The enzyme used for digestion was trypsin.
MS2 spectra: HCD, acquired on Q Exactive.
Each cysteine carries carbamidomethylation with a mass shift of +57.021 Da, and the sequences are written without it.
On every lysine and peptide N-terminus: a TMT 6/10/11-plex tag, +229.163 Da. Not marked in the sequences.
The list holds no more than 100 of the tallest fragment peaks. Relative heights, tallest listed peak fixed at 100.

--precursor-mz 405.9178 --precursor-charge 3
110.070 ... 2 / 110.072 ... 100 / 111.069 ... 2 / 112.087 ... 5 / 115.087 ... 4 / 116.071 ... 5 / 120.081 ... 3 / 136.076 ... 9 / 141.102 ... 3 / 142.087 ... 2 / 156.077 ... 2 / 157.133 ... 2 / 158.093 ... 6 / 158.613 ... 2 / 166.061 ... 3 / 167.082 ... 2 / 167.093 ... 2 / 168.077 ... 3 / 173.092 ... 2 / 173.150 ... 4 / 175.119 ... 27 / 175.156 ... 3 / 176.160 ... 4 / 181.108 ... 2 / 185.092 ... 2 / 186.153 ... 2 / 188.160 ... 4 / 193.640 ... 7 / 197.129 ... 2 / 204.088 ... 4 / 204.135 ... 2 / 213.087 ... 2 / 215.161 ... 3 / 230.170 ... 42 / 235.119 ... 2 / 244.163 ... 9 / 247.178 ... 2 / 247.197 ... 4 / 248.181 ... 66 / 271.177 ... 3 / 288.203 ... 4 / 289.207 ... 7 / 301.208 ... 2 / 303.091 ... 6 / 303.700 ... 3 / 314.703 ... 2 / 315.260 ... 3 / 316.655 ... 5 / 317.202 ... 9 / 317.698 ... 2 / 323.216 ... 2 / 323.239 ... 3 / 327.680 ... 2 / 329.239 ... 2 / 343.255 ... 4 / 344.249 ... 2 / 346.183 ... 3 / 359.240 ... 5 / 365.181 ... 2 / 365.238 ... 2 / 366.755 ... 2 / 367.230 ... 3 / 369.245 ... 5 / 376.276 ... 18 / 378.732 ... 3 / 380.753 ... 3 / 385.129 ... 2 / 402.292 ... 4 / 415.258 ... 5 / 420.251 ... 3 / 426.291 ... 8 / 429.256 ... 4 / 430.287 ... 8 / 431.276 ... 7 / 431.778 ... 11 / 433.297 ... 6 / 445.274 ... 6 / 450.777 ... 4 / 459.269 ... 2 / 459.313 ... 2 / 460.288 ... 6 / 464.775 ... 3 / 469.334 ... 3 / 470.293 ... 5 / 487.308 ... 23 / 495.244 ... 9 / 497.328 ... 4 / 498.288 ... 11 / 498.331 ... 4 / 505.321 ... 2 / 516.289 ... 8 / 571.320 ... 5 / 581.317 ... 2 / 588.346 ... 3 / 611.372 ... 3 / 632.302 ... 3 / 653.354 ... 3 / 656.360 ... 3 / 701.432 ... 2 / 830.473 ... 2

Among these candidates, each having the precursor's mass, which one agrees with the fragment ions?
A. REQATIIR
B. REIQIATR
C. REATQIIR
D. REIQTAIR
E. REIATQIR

Option D: REIQTAIR.

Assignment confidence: near certain, 99%
Peak annotations:
175.119  y1
288.203  y2
359.240  y3
460.288  y4
588.346  y5
701.432  y6
830.473  y7
193.640  b1++
314.703  b3++
378.732  b4++
429.256  b5++
464.775  b6++
158.093  y1-NH3
271.177  y2-NH3
571.320  y5-NH3
498.288  b2-NH3
611.372  b3-NH3
420.251  b5-H2O++
112.087  imm. R-NH3
230.170  tag ion